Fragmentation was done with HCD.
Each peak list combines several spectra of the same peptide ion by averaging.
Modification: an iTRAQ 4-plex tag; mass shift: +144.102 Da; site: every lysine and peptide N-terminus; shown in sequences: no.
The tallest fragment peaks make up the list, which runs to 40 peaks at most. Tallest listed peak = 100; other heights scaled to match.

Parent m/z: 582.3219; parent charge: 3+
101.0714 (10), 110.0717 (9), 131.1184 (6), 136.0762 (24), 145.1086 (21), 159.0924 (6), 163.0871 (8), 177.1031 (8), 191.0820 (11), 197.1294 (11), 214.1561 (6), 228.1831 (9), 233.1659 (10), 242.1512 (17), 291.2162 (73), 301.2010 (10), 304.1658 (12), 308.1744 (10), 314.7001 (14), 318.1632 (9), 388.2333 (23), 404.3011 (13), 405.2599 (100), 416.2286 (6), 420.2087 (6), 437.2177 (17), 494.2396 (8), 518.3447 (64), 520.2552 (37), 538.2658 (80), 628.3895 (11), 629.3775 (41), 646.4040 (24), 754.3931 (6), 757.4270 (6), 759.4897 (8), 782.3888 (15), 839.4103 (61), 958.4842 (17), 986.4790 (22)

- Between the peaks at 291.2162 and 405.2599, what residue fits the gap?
  Taking the difference yields 114.0437, in agreement with asparagine (N), residue mass 114.0429.

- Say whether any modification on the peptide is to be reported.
  The answer is no.

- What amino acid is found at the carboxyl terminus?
  Lysine, written K.

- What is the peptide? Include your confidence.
  YETPFGFLQINK [0.99]

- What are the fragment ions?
  101.0714 is imm(Q), 136.0762 is imm(Y), 145.1086 is intact tag, 214.1561 is internal LQ-CO, 242.1512 is internal LQ, 291.2162 is y1, 308.1744 is b1, 388.2333 is y2-NH3, 405.2599 is y2, 437.2177 is b2, 518.3447 is y3, 520.2552 is b3-H2O, 538.2658 is b3, 628.3895 is y4-H2O, 629.3775 is y4-NH3, 646.4040 is y4, 754.3931 is a5, 759.4897 is y5, 782.3888 is b5, 839.4103 is b6, 958.4842 is a7, 986.4790 is b7